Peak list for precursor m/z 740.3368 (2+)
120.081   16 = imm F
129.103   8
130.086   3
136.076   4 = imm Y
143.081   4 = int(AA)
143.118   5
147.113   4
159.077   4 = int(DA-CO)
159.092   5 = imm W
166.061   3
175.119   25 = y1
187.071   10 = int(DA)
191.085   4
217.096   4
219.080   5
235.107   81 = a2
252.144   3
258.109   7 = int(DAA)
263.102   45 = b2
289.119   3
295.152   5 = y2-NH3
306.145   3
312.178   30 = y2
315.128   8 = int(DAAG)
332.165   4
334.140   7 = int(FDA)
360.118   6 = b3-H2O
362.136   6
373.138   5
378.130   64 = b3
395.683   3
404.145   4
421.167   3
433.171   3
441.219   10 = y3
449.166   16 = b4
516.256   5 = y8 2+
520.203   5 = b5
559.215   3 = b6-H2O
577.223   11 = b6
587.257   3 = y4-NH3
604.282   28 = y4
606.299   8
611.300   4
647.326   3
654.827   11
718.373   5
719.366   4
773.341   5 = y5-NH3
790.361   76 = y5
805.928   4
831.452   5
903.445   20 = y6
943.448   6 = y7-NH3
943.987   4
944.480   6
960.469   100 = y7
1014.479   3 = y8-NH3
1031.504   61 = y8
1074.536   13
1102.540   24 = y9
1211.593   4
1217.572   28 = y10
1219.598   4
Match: DFDAAGIWYEHR
P(correct): 0.99
Chemical formula: C68H90N18O20
Share of listed intensity explained: 83%
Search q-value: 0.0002
Measured neutral mass: 1478.659 Da
Order taken from the database: D1-F2

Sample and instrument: The sample was digested using trypsin. The instrument in this experiment was Q Exactive HF.